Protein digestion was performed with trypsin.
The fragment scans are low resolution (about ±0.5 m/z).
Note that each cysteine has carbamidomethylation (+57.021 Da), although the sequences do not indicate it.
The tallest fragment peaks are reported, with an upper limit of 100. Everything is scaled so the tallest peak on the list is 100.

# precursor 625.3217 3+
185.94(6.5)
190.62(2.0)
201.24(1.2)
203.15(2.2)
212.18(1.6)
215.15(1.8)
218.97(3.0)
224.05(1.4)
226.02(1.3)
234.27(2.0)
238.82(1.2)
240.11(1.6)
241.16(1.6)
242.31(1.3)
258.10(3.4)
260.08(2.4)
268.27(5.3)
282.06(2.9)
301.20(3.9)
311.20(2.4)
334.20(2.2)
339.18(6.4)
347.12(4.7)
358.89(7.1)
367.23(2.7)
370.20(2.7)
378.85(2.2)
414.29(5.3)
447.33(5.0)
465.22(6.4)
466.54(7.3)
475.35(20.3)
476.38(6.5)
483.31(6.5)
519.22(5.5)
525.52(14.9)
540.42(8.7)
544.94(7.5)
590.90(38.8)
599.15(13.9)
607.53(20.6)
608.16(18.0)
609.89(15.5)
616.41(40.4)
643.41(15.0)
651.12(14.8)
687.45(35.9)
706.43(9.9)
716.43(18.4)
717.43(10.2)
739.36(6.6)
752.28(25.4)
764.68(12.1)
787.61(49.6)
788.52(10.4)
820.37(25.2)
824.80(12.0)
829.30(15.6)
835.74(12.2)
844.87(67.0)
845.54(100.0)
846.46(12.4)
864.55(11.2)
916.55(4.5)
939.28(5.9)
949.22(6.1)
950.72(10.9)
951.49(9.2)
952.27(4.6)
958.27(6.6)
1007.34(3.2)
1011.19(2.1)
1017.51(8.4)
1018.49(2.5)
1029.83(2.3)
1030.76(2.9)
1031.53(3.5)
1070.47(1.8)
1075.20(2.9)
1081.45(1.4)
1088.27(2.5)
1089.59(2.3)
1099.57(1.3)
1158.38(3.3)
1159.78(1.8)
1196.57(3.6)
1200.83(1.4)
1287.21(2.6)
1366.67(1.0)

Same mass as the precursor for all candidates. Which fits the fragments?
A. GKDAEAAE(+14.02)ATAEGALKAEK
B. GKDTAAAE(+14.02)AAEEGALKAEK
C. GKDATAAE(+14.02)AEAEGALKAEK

Option A. Compare the matched b and y ions: 23 for A, 17 for B and 19 for C.

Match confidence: fairly high, 90%
Marked peaks: 845.54 -> y8; 844.87 -> y17²⁺; 787.61 -> y16²⁺; 616.41 -> y12²⁺; 687.45 -> y14²⁺; 752.28 -> y15²⁺; 607.53 -> y12-H2O²⁺; 475.35 -> y4; 716.43 -> y7; 608.16 -> b13²⁺ or y12-NH3²⁺; 643.41 -> b7; 525.52 -> y16³⁺; 846.46 -> y8 M+1; 764.68 -> b16²⁺; 864.55 -> b18²⁺; 717.43 -> y7 M+1; 1017.51 -> y10; 544.94 -> y11²⁺; 358.89 -> y7²⁺; 476.38 -> y4 M+1; 483.31 -> b5-H2O; 347.12 -> y3; 916.55 -> y9; 301.20 -> b3; 1018.49 -> y10 M+1